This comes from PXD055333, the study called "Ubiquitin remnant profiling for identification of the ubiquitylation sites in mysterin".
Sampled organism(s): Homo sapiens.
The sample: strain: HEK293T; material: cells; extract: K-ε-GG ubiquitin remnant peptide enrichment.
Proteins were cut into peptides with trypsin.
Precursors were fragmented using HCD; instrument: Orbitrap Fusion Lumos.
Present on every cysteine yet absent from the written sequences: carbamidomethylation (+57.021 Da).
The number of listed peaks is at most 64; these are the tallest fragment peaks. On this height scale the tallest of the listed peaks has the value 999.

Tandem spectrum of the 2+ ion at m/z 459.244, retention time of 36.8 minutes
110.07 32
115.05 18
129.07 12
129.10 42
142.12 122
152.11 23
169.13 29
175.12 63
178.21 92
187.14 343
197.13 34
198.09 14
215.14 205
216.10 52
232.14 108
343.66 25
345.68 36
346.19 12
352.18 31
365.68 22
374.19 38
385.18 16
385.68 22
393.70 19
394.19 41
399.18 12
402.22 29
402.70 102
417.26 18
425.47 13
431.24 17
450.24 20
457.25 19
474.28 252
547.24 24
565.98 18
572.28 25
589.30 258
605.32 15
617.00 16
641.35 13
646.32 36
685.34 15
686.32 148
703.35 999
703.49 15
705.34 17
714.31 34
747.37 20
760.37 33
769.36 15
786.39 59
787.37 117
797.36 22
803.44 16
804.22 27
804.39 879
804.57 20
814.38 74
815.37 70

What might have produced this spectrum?
- ITNDK[GG]GR: 0.99

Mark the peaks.
y1 175.12; a2 187.14; b2-H2O 197.13; int. TN-H2O 198.09; b2 215.14; int. TN 216.10; y2 232.14; y5-NH3^2 343.66; y5^2 352.18; y6-H2O^2 393.70; y6-NH3^2 394.19; y6^2 402.70; parent-H2O^2 450.24; y3-NH3 457.25; y3 474.28; y4-NH3 572.28; y4 589.30; y5-H2O 685.34; y5-NH3 686.32; y5 703.35; y6-H2O 786.39; y6-NH3 787.37; y6 804.39

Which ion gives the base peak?
The signal at m/z 703.35 corresponds to y5, namely the last 5 residues (NDKGR), charge 1+.

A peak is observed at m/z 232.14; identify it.
It is y2 at m/z 232.14: the last 2 residues (GR), charge 1+.

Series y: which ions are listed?
y1, y2, y3, y4, y5 and y6.

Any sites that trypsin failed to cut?
Count: 0.